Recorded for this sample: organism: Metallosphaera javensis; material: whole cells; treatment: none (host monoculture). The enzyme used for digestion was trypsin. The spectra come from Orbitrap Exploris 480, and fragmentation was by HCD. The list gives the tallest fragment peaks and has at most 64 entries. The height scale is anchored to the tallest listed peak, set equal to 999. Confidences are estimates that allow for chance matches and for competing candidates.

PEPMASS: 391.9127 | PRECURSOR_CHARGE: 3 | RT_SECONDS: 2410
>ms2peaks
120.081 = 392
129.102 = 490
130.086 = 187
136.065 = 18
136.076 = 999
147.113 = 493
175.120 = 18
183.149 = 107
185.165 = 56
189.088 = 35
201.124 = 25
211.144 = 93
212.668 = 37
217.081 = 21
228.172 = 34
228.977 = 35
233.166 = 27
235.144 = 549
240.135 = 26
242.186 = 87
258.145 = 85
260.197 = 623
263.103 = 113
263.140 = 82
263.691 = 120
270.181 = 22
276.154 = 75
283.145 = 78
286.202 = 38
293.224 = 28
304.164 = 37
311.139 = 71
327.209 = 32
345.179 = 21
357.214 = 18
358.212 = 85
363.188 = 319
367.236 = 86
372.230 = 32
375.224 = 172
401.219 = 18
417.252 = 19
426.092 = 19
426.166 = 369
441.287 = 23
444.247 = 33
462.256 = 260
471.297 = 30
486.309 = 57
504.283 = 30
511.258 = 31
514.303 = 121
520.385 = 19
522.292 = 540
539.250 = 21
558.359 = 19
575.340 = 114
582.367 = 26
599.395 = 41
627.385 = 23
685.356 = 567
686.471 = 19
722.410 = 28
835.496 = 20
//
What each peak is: imm. F (120.08), y1-H2O (129.10), y1-NH3 (130.09), y1 (147.11), b2 (242.19), y2-H2O (258.15), y2 (276.15), y3-H2O (345.18), int PLF (358.21), y3 (363.19), y4-H2O (444.25), y4 (462.26), int PLFL (471.30), int KPLF (486.31), y5 (575.34), b5-NH3 (582.37), b5 (599.40), y6 (722.41), y7 (835.50)
First choice: IKPLFLVSEK
Confidence in the match: confident
Also possible: nothing close
Monoisotopic mass: 1172.7169 Da
Explained intensity: 34%
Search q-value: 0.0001
Observed mass: 1172.716 Da